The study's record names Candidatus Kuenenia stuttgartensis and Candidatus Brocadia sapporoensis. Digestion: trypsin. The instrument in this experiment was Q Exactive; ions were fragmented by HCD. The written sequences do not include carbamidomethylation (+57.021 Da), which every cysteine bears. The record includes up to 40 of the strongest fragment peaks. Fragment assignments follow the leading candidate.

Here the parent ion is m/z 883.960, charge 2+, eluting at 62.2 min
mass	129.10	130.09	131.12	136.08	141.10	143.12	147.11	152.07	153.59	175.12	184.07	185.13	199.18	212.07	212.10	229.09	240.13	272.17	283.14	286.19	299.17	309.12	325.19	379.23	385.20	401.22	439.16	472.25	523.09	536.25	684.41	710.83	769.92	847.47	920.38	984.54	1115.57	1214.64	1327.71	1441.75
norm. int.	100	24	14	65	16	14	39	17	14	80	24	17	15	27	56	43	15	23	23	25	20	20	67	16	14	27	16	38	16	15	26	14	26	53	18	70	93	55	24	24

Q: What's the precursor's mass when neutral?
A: 1765.905 Da, obtained as 2 × (m/z − 1.00728).

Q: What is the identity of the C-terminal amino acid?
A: Residue: arginine (R).

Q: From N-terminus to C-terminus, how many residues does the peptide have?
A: Peptide length = 15 residues.

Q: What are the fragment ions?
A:
175.12 y1
401.22 y3
472.25 y4
684.41 y6
847.47 y7
984.54 y8
1115.57 y9
1214.64 y10
1327.71 y11
769.92 y13^2
229.09 b2
212.07 b2-NH3
309.12 b3-NH3
536.25 b5-NH3
185.13 int(IA)
212.10 int(NP)
325.19 int(PNL)
136.08 imm(Y)

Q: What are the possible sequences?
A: NNPNLVMHYVIAPER - secure

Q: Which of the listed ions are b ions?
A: b2.

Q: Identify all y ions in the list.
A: y1, y3, y4, y6, y7, y8, y9, y10, y11 and y13.

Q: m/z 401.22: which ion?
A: The annotation at m/z 401.22 is y3, which stands for the last 3 residues (PER), charge 1+.

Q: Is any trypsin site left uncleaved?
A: No site was missed.